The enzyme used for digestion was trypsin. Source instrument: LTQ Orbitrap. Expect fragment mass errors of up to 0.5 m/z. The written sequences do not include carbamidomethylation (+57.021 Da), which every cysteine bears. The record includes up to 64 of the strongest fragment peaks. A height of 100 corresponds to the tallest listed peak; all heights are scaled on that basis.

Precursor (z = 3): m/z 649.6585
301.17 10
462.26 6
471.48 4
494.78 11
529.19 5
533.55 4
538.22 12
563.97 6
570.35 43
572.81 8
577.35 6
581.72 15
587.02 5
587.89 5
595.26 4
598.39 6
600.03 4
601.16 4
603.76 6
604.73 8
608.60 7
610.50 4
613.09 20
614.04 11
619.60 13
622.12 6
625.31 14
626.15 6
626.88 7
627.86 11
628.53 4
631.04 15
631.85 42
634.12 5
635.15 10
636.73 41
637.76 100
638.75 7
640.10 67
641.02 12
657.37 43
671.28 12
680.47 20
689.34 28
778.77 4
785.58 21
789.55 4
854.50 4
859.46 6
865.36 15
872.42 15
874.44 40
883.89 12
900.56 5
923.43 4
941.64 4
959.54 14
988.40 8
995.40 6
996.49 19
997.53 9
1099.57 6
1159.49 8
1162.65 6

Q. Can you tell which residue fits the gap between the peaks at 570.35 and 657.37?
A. A difference of 87.02 is observed; it matches serine (S), residue mass 87.03.

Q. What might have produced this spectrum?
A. AQGK[Label:13C(6)]PVSGQESSQSPYER[Label:13C(6)] [0.99]

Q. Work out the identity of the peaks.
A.
570.35	y4
657.37	y5
785.58	y6
872.42	y7
959.54	y8
637.76	y11(2+)
874.44	y16(2+)
859.46	b9
494.78	b10(2+)
538.22	b11(2+)
1162.65	b12
581.72	b12(2+)
689.34	b14(2+)
883.89	b17(2+)
854.50	y7-H2O
572.81	b12-H2O(2+)
680.47	b14-H2O(2+)

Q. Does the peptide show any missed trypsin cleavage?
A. None present.